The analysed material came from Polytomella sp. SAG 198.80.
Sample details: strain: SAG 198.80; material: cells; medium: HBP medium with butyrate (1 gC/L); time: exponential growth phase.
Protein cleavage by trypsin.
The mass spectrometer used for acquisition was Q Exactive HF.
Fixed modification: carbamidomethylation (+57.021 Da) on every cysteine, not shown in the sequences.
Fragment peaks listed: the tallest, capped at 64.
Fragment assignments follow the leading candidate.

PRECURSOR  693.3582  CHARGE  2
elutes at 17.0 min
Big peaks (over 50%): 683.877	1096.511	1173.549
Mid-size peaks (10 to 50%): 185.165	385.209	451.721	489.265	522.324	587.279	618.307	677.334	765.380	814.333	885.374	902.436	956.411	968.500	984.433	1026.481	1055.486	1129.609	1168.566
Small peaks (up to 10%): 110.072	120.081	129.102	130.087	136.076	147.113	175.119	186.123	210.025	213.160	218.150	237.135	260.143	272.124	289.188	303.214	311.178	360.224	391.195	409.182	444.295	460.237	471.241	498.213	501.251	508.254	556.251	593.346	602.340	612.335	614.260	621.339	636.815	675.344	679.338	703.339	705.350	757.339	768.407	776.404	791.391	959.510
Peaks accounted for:
ion	m/z
Imm-H	110.072
Imm-F	120.081
y1-H2O	129.102
y1-NH3	130.087
y1	147.113
a2	185.165
b2	213.160
y2	218.150
internal VH	237.135
internal VGD	272.124
y3	289.188
y4	360.224
b4	385.209
internal GDVH	409.182
y8++	451.721
y5	489.265
y9++	501.251
y11++	587.279
y6	618.307
b6	621.339
y12++	636.815
y7	765.380
b7	768.407
y8	902.436
b9	1026.481
b11	1168.566
y11	1173.549
Match: LVGDVHFEEAAAK
Confidence: 0.99
Modifications: none
Molecular formula: C62H96N16O20
Share of listed intensity explained: 45%
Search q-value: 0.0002
Protein match: Tetrahydrofolate dehydrogenase/cyclohydrolase (A6XGU7)
Position in protein: 271-283